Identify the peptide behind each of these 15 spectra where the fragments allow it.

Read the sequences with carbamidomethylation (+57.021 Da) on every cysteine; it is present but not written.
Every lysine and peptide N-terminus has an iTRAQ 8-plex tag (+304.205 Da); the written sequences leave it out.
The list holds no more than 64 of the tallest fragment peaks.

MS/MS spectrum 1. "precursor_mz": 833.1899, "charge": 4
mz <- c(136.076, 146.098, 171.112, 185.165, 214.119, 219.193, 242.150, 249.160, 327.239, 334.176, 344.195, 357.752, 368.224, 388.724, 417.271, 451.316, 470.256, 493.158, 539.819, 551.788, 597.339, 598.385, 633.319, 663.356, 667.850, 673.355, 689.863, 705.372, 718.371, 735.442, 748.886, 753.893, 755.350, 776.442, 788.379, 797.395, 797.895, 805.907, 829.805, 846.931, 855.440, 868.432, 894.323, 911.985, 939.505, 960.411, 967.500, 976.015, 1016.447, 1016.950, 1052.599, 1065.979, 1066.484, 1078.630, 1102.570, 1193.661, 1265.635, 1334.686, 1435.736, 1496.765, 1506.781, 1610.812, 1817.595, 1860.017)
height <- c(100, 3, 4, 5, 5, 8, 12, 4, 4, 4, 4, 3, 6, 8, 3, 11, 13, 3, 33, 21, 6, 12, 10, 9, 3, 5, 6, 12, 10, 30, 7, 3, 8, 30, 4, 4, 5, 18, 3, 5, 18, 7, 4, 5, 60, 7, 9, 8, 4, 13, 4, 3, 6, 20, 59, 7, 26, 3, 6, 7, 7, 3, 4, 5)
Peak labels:
y1 +K: 451.32
y2 +F: 598.39
y3 +H: 735.44
y3^2: 368.22
y6 +PFV: 1078.63
y6^2: 539.82
y7 +D: 1193.66
y7^2: 597.34
y9^2 +SE: 705.37
y10 +S: 1496.77
y10^2: 748.89
y11 +N: 1610.81
y11^2: 805.91
y12^2 +V: 855.44
y13^2 +I: 911.99
y15^2 +GA: 976.02
b4: 663.36
b5 +L: 776.44
b6 +Y: 939.51
b7 +Y: 1102.57
b8 +Y: 1265.64
b10 +LG: 1435.74
b11 +A: 1506.78
y12-17^2: 846.93
y15-17^2: 967.50
internal-GL: 171.11
internal-VN: 214.12
internal-LGA: 242.15
internal-GLY: 334.18
internal-PFV: 344.20
Imm-Y: 136.08
Peptide: ATEGLYYYLGAIVNSSEDPFVHFK at M+1, confident
Modified residues: only the fixed ones
Order taken from the database: A1-G4, S16-E17, P19-V21

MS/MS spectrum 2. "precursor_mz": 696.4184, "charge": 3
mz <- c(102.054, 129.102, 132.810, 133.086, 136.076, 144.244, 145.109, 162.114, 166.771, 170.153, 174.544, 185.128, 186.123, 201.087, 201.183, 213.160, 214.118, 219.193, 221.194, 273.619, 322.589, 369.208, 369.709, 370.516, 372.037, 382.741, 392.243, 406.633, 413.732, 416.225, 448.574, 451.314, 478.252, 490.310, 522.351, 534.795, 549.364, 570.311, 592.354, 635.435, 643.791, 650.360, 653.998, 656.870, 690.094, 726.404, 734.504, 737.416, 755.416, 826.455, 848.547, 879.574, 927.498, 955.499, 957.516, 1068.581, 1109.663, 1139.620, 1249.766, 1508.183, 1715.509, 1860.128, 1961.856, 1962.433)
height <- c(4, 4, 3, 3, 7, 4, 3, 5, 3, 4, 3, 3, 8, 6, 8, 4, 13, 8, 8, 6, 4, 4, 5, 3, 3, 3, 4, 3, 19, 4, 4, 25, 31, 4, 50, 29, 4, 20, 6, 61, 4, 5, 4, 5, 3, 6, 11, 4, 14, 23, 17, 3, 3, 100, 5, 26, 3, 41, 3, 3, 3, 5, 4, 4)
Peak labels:
y1 +K: 451.31
y2 +A: 522.35
y3 +I: 635.44
y4 +V: 734.50
y5 +N: 848.55
b1 +S: 392.24
b3 +LS: 592.35
b4 +Y: 755.42
b5 +A: 826.46
b6 +E: 955.50
b7 +L: 1068.58
b8 +A: 1139.62
b4-18: 737.42
a6: 927.50
internal-LA: 185.13
internal-VN-28: 186.12
internal-AE: 201.09
internal-VI: 213.16
internal-VN: 214.12
Imm-E: 102.05
Imm-Y: 136.08
Peptide: SLSYAELAVNVIAK at M+1, confident
Modified residues: only the fixed ones
Order taken from the database: L2-S3

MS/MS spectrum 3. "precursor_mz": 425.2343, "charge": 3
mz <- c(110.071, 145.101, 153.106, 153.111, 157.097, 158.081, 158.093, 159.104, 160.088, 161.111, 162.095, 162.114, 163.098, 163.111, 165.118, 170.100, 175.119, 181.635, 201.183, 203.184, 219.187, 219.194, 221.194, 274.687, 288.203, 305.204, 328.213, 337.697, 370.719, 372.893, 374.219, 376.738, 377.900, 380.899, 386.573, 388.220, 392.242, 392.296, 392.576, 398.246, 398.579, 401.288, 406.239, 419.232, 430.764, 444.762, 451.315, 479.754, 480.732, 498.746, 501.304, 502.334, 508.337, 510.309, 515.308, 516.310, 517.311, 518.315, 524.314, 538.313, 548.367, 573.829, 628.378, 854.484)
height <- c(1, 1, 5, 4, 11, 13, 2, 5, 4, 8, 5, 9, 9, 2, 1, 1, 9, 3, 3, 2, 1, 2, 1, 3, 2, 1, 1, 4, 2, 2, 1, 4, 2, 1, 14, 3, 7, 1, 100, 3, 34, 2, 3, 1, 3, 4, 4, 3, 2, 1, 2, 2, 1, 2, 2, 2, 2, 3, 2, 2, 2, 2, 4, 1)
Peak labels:
y1 +R: 175.12
y2 +L: 288.20
y3 +I: 401.29
y4 +T: 502.33
b1 +S: 392.24
y1-17: 158.09
y6-98: 628.38
b4-98^2: 337.70
b5-98^2: 388.22
b6-98^2: 444.76
b7-98^2: 501.30
parent-98^3: 392.58
parent-18^3: 419.23
Peptide: SRGS[+79.9663]TILR, fairly confident
Modified residues: phosphorylation on S4
Order taken from the database: R2-S4

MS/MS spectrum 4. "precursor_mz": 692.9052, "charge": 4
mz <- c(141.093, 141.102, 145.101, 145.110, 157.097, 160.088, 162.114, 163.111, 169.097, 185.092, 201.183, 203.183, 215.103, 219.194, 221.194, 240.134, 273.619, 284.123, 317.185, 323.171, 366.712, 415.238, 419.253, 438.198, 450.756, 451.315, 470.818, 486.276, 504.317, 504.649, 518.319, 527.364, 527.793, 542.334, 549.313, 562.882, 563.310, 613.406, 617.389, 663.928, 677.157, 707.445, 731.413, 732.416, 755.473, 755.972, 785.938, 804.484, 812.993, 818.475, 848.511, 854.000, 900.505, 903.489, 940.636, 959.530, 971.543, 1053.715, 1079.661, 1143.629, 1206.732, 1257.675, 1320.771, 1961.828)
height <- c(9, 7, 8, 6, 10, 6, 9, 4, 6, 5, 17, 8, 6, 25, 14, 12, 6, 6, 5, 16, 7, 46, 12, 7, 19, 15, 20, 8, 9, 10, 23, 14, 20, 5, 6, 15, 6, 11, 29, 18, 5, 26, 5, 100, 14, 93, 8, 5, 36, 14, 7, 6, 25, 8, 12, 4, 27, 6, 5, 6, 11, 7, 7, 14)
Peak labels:
y1 +K: 451.32
y3 +GK: 940.64
y3^2: 470.82
y4 +I: 1053.72
y4^2: 527.36
y5^2 +A: 562.88
y6^2 +T: 613.41
y7^2 +T: 663.93
y8^2 +S: 707.45
y9^2 +P: 755.97
y9^3: 504.32
y10^2 +N: 812.99
y10^3: 542.33
y11^2 +A: 848.51
b1 +N: 419.25
b2 +V: 518.32
b3 +V: 617.39
b4 +D: 732.42
b6 +PA: 900.51
b7 +A: 971.54
b9 +TA: 1143.63
b10 +N: 1257.68
y10-17^2: 804.48
internal-PA-28: 141.10
internal-PS-28: 157.10
internal-PA: 169.10
internal-PS: 185.09
internal-VD: 215.10
internal-PAA: 240.13
internal-DPA: 284.12
y9^3 13C: 504.65
Peptide: NVVDPAATANPSTTAIGKK at M+1, confident
Modified residues: only the fixed ones
Order taken from the database: P5-A6, G17-K18

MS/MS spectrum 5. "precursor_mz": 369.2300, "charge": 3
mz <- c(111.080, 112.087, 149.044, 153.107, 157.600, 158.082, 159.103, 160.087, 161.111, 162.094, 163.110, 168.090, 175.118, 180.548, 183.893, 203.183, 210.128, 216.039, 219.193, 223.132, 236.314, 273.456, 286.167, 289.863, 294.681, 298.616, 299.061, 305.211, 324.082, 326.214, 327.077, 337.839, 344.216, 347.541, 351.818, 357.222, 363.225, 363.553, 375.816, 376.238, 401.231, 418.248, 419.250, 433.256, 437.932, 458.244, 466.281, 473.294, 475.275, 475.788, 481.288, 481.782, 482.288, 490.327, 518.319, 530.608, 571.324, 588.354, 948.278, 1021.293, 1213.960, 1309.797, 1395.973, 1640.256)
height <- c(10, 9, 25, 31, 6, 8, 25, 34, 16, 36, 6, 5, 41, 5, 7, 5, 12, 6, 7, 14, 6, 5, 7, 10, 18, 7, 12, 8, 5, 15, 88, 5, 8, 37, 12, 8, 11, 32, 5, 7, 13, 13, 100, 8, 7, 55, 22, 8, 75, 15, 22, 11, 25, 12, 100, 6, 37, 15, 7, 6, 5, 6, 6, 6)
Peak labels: nothing assigned
Peptide: unknown

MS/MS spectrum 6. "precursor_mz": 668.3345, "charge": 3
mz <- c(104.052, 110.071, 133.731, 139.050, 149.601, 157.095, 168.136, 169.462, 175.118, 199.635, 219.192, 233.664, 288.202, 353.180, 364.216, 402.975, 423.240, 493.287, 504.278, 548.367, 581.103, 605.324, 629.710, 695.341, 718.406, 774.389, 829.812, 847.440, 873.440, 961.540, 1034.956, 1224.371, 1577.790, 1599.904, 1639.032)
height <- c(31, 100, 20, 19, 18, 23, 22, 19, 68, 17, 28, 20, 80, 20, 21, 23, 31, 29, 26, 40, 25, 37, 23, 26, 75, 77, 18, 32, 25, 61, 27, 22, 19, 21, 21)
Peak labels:
y1 +R: 175.12
y2 +I: 288.20
y4 +TD: 504.28
y5 +T: 605.32
y6 +I: 718.41
y9 +GSV: 961.54
b2 +ST: 493.29
b5-98: 774.39
Peptide: STPDS[+79.9663]VAGSVITTDIR, fairly confident or ST[+79.9663]PDSVAGSVITTDIR, doubtful
Same sequence; the site is what is uncertain.
Modified residues: phosphorylation on S5
Order taken from the database: S1-T2, P3-A7, G8-V10, T13-D14

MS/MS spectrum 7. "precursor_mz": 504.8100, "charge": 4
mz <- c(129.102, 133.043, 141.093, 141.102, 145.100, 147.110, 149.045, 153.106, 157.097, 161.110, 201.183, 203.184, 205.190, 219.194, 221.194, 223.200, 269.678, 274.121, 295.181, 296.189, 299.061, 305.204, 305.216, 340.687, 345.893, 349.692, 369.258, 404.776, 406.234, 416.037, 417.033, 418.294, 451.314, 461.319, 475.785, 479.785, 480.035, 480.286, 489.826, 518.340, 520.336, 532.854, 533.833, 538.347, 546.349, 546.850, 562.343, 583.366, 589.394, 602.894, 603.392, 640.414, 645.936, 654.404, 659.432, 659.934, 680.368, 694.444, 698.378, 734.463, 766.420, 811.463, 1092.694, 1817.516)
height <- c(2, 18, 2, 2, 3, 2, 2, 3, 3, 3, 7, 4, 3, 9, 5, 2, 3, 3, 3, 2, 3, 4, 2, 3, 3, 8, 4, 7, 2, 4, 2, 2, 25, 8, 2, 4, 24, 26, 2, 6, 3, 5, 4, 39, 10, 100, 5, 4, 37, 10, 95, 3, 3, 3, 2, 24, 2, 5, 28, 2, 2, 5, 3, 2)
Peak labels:
y1 +K: 451.31
y2 +S: 538.35
y2^2: 269.68
y3 +C: 698.38
y3^2: 349.69
y4 +L: 811.46
y4^2: 406.23
b1^2 +K: 369.26
b2^2 +A: 404.78
b3^2 +L: 461.32
b4^2 +G: 489.83
b5^2 +G: 518.34
b6 +G: 1092.69
b6^2: 546.85
b7^2 +I: 603.39
b8^2 +L: 659.93
y2-18: 520.34
y3-18: 680.37
y3-18^2: 340.69
internal-LC: 274.12
Imm-C(cam): 133.04
tag ion: 305.22
Peptide: KALGGGILCSK, confident
Modified residues: only the fixed ones
Order taken from the database: none

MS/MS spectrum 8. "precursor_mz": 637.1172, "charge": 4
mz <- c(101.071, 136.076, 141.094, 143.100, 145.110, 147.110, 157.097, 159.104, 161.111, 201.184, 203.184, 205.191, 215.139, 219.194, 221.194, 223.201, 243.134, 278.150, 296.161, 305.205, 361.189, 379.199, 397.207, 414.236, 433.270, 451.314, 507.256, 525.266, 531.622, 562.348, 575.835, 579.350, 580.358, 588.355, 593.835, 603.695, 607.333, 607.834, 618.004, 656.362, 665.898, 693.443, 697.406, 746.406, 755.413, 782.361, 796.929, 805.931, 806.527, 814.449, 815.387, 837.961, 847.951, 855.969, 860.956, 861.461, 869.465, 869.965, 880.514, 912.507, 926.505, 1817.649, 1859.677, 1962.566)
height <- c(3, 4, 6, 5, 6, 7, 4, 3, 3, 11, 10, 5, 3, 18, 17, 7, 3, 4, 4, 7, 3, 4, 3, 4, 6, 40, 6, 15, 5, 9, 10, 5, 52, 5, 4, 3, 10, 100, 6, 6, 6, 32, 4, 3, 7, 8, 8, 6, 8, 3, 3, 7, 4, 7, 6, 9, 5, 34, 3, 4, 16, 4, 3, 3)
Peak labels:
y1 +K: 451.31
y2 +E: 580.36
y3 +L: 693.44
y4 +L: 806.53
y9^2: 665.90
b1 +Q: 433.27
b4 +M[+15.9949]SD: 782.36
b5^2 +K: 607.83
b6^2 +P: 656.36
b8^2 +PT: 755.41
b9^2 +T: 805.93
b10^2 +Q: 869.97
b11^2 +L: 926.51
y2-18: 562.35
b8-18^2: 746.41
b9-18^2: 796.93
b10-18^2: 860.96
b10-17^2: 861.46
internal-LE-28: 215.14
internal-LE: 243.13
internal-PPT-18: 278.15
internal-PPT: 296.16
internal-PPTT: 397.21
internal-PPTTQ: 525.27
Imm-Q: 101.07
Peptide: QM[+15.9949]SDKPPTTQLLEK at M+1, confident
Modified residues: oxidation on M2
Order taken from the database: M2-D4, P7-T8

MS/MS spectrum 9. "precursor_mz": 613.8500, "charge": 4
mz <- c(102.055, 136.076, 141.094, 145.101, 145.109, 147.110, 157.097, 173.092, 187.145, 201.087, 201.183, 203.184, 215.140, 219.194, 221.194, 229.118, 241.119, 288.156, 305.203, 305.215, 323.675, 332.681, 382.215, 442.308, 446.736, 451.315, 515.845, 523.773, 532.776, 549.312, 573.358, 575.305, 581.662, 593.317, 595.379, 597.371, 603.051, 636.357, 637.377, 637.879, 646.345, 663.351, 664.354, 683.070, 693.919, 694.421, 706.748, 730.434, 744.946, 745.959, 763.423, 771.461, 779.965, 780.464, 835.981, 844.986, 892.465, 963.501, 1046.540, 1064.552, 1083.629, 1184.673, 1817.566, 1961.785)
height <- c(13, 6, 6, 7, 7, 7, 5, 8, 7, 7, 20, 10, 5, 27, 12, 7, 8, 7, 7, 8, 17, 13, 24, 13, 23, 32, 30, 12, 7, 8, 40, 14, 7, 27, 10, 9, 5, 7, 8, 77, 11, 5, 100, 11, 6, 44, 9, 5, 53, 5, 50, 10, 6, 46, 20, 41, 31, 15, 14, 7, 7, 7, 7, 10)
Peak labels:
y1 +K: 451.32
y2^2 +K: 442.31
y3^2 +F: 515.85
y4^2 +D: 573.36
y5^2 +E: 637.88
y6^2 +L: 694.42
y7^2 +T: 744.95
y8^2 +A: 780.46
y9^2 +E: 844.99
b4: 593.32
b5 +A: 664.35
b6 +V: 763.42
b7 +E: 892.47
b8 +A: 963.50
b9 +T: 1064.55
y8-18^2: 771.46
y9-18^2: 835.98
b4-18: 575.31
b5-18: 646.35
b9-18: 1046.54
a5: 636.36
internal-AT: 173.09
internal-TL-28: 187.15
internal-EA: 201.09
internal-TL: 215.14
internal-VE: 229.12
Imm-E: 102.06
tag ion: 305.22
Peptide: SGGSAVEATLEDFKK at M+1, confident
Modified residues: only the fixed ones
Order taken from the database: S1-S4

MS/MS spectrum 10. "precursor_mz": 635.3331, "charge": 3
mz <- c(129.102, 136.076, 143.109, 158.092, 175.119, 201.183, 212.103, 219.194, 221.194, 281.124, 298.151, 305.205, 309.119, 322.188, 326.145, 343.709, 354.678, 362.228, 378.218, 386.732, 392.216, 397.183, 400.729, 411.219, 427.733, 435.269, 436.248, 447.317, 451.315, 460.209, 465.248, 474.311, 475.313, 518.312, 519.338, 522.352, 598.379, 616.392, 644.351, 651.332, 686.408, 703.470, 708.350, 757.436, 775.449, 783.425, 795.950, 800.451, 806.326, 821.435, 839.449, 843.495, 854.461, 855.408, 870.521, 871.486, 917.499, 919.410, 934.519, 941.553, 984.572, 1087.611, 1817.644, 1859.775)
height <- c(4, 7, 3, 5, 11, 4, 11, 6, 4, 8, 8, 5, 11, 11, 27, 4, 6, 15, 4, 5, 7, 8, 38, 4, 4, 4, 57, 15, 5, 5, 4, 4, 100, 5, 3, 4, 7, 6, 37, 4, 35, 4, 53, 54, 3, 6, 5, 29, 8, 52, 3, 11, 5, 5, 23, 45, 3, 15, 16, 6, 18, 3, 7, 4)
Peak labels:
y1 +R: 175.12
y2 +F: 322.19
y3 +L: 435.27
y6 +GS[+79.9663]M[+15.9949]: 806.33
y7 +L: 919.41
y7^2: 460.21
b1 +G: 362.23
b2 +L: 475.31
b4 +PN: 686.41
b5 +N: 800.45
b6 +A: 871.49
b7 +I: 984.57
y1-17: 158.09
y4-64: 518.31
y5-98: 651.33
y6-98: 708.35
y6-98^2: 354.68
y7-98: 821.44
y7-64: 855.41
y7-98^2: 411.22
y8-98: 934.52
b5-17: 783.43
b6-17: 854.46
a2: 447.32
a6: 843.50
internal-PN: 212.10
internal-PNN: 326.15
internal-PNNA: 397.18
Peptide: GLPNNAILGS[+79.9663]M[+15.9949]LFR at M+1, confident
Modified residues: phosphorylation on S10 and oxidation on M11
Order taken from the database: P3-N4, G9-M11

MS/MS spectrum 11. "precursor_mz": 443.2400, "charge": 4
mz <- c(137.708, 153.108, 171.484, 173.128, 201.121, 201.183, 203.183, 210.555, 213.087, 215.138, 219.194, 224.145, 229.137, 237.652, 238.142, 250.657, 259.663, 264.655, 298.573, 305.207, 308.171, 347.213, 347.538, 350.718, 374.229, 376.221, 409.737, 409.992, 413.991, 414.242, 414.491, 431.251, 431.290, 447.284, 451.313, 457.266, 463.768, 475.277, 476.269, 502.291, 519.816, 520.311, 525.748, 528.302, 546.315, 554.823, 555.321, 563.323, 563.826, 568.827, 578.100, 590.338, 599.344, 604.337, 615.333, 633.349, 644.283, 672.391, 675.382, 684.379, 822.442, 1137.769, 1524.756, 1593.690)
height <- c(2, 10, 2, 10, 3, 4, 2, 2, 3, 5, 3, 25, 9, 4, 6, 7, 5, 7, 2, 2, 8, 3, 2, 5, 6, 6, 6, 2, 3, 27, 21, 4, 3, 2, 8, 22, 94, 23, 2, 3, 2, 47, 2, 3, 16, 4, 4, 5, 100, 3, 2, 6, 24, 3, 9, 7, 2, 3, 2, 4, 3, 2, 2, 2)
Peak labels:
y1 +K: 451.31
y5^2: 463.77
y6^2 +L: 520.31
y6^3: 347.21
y7^2 +S: 563.83
y7^3: 376.22
y8^2 +A: 599.34
b3 +S[+79.9663]TA: 644.28
y7-18^2: 554.82
y7-17^2: 555.32
y8-18^2: 590.34
b2-98: 475.28
b3-98: 546.32
b4-98: 633.35
internal-SL-28: 173.13
internal-SL: 201.12
internal-SLGR: 414.24
tag ion: 305.21
Peptide: S[+79.9663]TASLGRFDK, fairly confident or ST[+79.9663]ASLGRFDK, doubtful
Same sequence; the site is what is uncertain.
Modified residues: phosphorylation on S1
Order taken from the database: S1-T2, G6-D9

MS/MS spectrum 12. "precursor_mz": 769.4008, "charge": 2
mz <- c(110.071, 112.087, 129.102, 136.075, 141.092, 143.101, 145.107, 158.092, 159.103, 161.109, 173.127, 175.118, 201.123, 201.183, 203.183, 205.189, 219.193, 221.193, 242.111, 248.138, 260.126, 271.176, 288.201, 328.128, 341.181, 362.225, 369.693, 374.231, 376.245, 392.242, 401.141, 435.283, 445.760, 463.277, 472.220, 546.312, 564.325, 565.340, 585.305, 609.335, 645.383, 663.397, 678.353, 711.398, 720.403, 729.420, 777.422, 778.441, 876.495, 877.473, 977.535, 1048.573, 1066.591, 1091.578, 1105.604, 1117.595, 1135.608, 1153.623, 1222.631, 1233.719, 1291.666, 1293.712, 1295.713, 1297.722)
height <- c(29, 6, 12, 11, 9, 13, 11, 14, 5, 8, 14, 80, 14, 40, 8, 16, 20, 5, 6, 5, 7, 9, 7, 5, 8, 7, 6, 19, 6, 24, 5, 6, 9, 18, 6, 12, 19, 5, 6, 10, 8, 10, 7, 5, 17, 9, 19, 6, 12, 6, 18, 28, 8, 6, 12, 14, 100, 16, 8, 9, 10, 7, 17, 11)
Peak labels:
y1 +R: 175.12
y2 +L: 288.20
y5 +SFS: 609.34
b1 +S: 392.24
b2 +A: 463.28
b3 +T: 564.33
b4 +V: 663.40
y1-17: 158.09
y2-17: 271.18
y6-98: 678.35
y7-98: 777.42
y8-98: 876.50
y9-98: 977.54
y10-98: 1048.57
b3-18: 546.31
b4-18: 645.38
a2: 435.28
parent-98^2: 720.40
Imm-R-17: 112.09
Peptide: SATVVS[+79.9663]SFSLR, fairly confident or SATVVSS[+79.9663]FSLR, doubtful or SATVVSSFS[+79.9663]LR, doubtful
Same sequence; the site is what is uncertain.
Modified residues: phosphorylation on S6
Order taken from the database: V5-S6, S7-S9

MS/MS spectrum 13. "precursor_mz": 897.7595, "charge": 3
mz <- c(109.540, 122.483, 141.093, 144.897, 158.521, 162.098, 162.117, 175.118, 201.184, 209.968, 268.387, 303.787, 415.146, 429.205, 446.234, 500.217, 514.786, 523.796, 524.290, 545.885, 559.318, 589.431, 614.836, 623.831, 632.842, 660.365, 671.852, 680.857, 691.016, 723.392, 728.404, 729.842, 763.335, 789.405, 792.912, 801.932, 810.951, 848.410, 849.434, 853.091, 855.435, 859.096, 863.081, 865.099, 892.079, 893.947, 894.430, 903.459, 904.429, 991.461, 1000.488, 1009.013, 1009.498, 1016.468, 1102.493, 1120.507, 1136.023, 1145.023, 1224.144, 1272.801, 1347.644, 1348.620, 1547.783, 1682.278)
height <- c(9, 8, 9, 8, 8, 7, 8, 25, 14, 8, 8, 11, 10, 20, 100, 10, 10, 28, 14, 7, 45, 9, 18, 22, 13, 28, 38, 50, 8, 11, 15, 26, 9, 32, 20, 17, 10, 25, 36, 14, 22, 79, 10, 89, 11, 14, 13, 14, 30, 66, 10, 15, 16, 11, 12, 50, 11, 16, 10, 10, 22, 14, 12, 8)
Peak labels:
y1 +R: 175.12
y4 +PSS: 446.23
y5 +I: 559.32
y6 +T: 660.37
y7 +E: 789.41
y8 +D: 904.43
y9 +S: 991.46
y10 +E: 1120.51
y12 +NL: 1347.64
b10^2: 729.84
b13^2 +LES: 894.43
b15^2 +DE: 1016.47
y4-17: 429.21
y10-18: 1102.49
b7-98^2: 523.80
b9-98^2: 623.83
b10-98^2: 680.86
b12-98^2: 801.93
parent-98^3: 865.10
parent-17^3: 892.08
b7-98^2 13C: 524.29
Peptide: TLRQSSS[+79.9663]AENLESDETIPSSR, doubtful or TLRQSS[+79.9663]SAENLESDETIPSSR, doubtful or TLRQS[+79.9663]SSAENLESDETIPSSR, doubtful or T[+79.9663]LRQSSSAENLESDETIPSSR, doubtful
Same sequence; the site is what is uncertain.

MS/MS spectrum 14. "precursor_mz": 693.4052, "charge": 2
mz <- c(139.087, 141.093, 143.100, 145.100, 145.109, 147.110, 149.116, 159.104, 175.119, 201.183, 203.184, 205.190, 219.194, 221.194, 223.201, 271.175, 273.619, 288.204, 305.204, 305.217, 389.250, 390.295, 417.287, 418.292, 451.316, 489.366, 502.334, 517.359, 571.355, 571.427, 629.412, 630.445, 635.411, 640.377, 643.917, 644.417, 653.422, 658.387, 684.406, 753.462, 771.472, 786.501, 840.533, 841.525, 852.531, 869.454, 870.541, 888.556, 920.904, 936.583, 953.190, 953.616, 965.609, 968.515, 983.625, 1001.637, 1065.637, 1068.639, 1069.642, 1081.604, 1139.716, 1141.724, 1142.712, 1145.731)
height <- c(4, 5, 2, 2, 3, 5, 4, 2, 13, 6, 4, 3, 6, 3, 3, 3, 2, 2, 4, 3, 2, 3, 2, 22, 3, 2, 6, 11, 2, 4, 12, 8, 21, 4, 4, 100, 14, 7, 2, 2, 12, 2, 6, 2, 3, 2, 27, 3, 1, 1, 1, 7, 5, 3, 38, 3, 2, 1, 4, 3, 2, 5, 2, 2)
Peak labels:
y1 +R: 175.12
y2 +L: 288.20
y3 +T: 389.25
y4 +L: 502.33
y7 +LSS[+79.9663]: 869.45
y8 +V: 968.52
b1 +I: 418.29
b2 +V: 517.36
b3 +L: 630.45
y2-17: 271.18
y5-98: 571.36
y6-98: 658.39
y7-98: 771.47
y8-98: 870.54
b5-98: 786.50
a1: 390.30
a2: 489.37
parent-98^2: 644.42
parent-18^2: 684.41
tag ion: 305.22
Peptide: IVLSS[+79.9663]LTLR, fairly confident or IVLS[+79.9663]SLTLR, doubtful
Same sequence; the site is what is uncertain.
Modified residues: phosphorylation on S5
Order taken from the database: S4-S5

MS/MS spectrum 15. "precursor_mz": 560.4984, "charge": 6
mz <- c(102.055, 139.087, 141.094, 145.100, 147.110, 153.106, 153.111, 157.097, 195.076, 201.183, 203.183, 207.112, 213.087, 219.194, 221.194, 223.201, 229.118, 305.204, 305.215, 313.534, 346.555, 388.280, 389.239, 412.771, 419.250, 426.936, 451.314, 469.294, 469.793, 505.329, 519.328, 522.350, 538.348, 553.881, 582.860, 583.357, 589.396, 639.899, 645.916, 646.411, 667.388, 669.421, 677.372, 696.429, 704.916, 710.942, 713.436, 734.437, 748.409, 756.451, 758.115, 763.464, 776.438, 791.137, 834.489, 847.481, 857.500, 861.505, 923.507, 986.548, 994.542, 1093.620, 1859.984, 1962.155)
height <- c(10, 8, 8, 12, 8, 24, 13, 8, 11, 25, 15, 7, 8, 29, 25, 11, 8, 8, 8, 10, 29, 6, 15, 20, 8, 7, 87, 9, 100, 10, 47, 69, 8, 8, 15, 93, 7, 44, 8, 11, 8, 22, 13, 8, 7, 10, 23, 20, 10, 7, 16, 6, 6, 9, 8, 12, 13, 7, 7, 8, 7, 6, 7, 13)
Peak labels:
y1 +K: 451.31
y2 +A: 522.35
y3 +F: 669.42
y4 +S: 756.45
y5 +T: 857.50
y6 +E: 986.55
b2^2 +SK: 412.77
b3^2 +N: 469.79
b4^2 +V: 519.33
b5^2 +Q: 583.36
b6^2 +I: 639.90
b7^2 +F: 713.44
b11^3: 734.44
b12^3 +A: 758.12
b13^3 +V: 791.14
y2-17: 505.33
b7-17^2: 704.92
internal-VE: 229.12
internal-KNV: 646.41
internal-EKD: 677.37
internal-EKDA: 748.41
internal-VEKD: 776.44
Imm-E: 102.06
tag ion: 305.22
Peptide: SKNVQIFVEKDAVETSFAK at M+1, confident
Modified residues: only the fixed ones
Order taken from the database: S1-K2, V8-D11

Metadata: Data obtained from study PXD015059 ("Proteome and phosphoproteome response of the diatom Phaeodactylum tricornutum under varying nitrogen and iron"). Species: Phaeodactylum tricornutum. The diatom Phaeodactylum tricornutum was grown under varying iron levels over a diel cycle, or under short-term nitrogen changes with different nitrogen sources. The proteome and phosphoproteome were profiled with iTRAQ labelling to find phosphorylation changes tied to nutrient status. Instrument: LTQ Orbitrap Velos.